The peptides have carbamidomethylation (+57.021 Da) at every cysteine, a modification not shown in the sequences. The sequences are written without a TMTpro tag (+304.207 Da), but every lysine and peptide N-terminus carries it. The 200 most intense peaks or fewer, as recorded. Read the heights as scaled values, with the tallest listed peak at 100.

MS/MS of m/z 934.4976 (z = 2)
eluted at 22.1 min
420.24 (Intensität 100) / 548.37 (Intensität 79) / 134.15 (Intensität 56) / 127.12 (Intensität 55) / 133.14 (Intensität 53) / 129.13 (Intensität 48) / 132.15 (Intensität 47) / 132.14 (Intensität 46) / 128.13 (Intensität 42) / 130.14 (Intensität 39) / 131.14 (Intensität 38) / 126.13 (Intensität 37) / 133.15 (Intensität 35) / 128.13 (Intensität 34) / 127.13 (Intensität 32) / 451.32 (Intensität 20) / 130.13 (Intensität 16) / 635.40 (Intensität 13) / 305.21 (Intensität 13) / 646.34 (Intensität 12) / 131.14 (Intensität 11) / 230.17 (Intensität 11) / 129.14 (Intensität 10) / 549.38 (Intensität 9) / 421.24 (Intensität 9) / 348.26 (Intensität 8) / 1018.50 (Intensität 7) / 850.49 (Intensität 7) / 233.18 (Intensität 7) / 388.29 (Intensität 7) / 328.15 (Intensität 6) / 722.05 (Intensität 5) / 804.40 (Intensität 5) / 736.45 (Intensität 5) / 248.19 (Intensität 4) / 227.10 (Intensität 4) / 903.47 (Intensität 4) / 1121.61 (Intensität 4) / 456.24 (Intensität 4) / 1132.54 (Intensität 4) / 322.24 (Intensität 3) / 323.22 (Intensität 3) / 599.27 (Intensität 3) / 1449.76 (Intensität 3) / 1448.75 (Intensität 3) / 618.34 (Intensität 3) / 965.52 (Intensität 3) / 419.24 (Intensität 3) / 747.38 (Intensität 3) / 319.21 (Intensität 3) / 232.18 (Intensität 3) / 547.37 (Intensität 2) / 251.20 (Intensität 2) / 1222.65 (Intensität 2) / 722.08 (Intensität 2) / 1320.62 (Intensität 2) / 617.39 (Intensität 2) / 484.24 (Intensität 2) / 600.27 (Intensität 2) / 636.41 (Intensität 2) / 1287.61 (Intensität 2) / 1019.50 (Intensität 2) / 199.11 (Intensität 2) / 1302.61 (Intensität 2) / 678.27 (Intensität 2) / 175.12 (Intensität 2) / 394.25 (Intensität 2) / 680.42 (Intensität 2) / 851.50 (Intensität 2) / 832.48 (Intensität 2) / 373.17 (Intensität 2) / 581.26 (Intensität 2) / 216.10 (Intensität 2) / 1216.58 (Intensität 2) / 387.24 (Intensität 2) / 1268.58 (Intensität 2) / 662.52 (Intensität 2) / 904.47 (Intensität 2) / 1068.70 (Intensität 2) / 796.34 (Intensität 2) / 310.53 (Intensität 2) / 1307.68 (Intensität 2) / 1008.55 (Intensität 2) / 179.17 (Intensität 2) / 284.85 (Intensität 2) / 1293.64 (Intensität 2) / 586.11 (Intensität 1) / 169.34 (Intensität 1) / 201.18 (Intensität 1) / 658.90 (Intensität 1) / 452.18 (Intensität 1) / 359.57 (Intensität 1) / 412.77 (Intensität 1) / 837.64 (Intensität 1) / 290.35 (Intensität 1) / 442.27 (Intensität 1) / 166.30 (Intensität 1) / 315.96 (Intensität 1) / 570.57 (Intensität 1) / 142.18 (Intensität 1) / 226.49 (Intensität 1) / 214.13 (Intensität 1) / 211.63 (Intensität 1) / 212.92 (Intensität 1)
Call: DPETGVDNTSPK, near certain, 99%
Chemical formula: C67[13C]14H132N16[15N]4O29 | Theoretical neutral mass: 1866.9820 Da | Error: -0.7 ppm | Share of listed intensity explained: 88% | Bonds covered: 10 of 11 | From protein: Cyclin-G-associated kinase (Gak, P97874) | Residues: 800-811 | Neutral mass: 1866.981 Da | Residues whose order the peaks leave open: P2-E3
Identified fragments: b1 (420.24) | y2 (548.37) | reporter (134.15) | reporter (127.12) | reporter (133.14) | reporter (129.13) | reporter (132.15) | reporter (132.14) | reporter (128.13) | reporter (130.14) | reporter (131.14) | reporter (126.13) | reporter (133.15) | reporter (128.13) | reporter (127.13) | y1 (451.32) | reporter (130.13) | y3 (635.40) | intact tag (305.21) | b3 (646.34) | reporter (131.14) | reporter (129.14) | y2 13C (549.38) | b1 13C (421.24) | b7 (1018.50) | y5 (850.49) | internal PET (328.15) | b5 (804.40) | y4 (736.45) | internal PE (227.10) | b6 (903.47) | y8 (1121.61) | b8 (1132.54) | internal PETGVD (599.27) | y11 13C (1449.76) | y11 (1448.75) | a3 (618.34) | y6 (965.52) | b4 (747.38) | y9 (1222.65) | b10 (1320.62) | y3-H2O (617.39) | internal PETGV (484.24) | internal PETGVD 13C (600.27) | y3 13C (636.41) | b7 13C (1019.50) | internal PE-CO (199.11) | b10-H2O (1302.61) | y5 13C (851.50) | y5-H2O (832.48) | internal TGVD (373.17) | internal NT (216.10) | b6 13C (904.47)

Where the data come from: The sample under study is from Rattus norvegicus. Recorded for this sample: material: whole brain. Digest: trypsin. Setup: Orbitrap Fusion, HCD.